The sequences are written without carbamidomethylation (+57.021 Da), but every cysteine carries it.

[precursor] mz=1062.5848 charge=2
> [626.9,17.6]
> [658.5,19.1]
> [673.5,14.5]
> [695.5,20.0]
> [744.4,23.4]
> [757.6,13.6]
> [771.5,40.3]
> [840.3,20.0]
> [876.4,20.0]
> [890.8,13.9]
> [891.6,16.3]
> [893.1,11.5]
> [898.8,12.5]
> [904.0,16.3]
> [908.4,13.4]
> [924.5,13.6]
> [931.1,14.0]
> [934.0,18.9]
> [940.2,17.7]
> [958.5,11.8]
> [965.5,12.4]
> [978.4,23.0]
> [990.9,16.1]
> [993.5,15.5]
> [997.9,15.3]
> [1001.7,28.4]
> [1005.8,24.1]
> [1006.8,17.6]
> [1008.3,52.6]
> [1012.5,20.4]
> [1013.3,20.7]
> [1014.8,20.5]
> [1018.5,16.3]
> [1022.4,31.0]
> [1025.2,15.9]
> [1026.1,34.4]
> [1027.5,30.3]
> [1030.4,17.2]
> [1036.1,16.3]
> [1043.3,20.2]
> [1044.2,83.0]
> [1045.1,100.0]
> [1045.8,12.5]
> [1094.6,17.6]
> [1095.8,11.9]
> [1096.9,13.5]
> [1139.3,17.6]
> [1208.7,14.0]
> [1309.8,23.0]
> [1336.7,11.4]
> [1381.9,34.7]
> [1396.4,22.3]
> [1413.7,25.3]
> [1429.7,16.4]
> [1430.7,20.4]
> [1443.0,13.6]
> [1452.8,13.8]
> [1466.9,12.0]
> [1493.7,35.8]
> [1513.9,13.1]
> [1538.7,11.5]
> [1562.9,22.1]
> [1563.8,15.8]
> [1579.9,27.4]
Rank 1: AVNM(ox)IQAATNPLLLIGAGANR, 0.99
Modified residues: oxidation on M4
Molecular formula: C91H158N28O28S
Calculated mass: 2123.1521 Da
Precursor error: +1.4 ppm
Explained intensity: 21%
Backbone bonds with an ion: 7 of 20
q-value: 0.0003
Species: Ceratopteris richardii
Order not fixed by the main ion series: V2-A7, P11-L13, I15-R21
Peak assignments:
> [626.9,17.6] = none
> [658.5,19.1] = y7
> [673.5,14.5] = none
> [695.5,20.0] = none
> [744.4,23.4] = b7
> [757.6,13.6] = none
> [771.5,40.3] = y8
> [840.3,20.0] = none
> [876.4,20.0] = none
> [890.8,13.9] = none
> [891.6,16.3] = none
> [893.1,11.5] = none
> [898.8,12.5] = none
> [904.0,16.3] = none
> [908.4,13.4] = none
> [924.5,13.6] = none
> [931.1,14.0] = none
> [934.0,18.9] = none
> [940.2,17.7] = none
> [958.5,11.8] = none
> [965.5,12.4] = none
> [978.4,23.0] = none
> [990.9,16.1] = none
> [993.5,15.5] = none
> [997.9,15.3] = none
> [1001.7,28.4] = none
> [1005.8,24.1] = none
> [1006.8,17.6] = none
> [1008.3,52.6] = none
> [1012.5,20.4] = b10-H2O
> [1013.3,20.7] = none
> [1014.8,20.5] = none
> [1018.5,16.3] = none
> [1022.4,31.0] = none
> [1025.2,15.9] = none
> [1026.1,34.4] = none
> [1027.5,30.3] = y20++
> [1030.4,17.2] = b10
> [1036.1,16.3] = none
> [1043.3,20.2] = none
> [1044.2,83.0] = none
> [1045.1,100.0] = none
> [1045.8,12.5] = none
> [1094.6,17.6] = y11
> [1095.8,11.9] = y11 isotope
> [1096.9,13.5] = none
> [1139.3,17.6] = none
> [1208.7,14.0] = y12
> [1309.8,23.0] = y13
> [1336.7,11.4] = b13-NH3
> [1381.9,34.7] = none
> [1396.4,22.3] = none
> [1413.7,25.3] = none
> [1429.7,16.4] = none
> [1430.7,20.4] = none
> [1443.0,13.6] = none
> [1452.8,13.8] = none
> [1466.9,12.0] = b14
> [1493.7,35.8] = none
> [1513.9,13.1] = none
> [1538.7,11.5] = none
> [1562.9,22.1] = b15-NH3 or y16-NH3
> [1563.8,15.8] = none
> [1579.9,27.4] = y16 or b15

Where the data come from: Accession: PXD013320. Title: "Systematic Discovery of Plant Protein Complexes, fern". Material from Ceratopteris richardii was analysed. Conditions of this sample: run type: fraction series; material: frond extract; extract: native extract, size exclusion chromatography. The digestion used trypsin. The instrument in this experiment was Orbitrap Fusion. Fragments were measured at unit resolution, so match them within 0.5 m/z.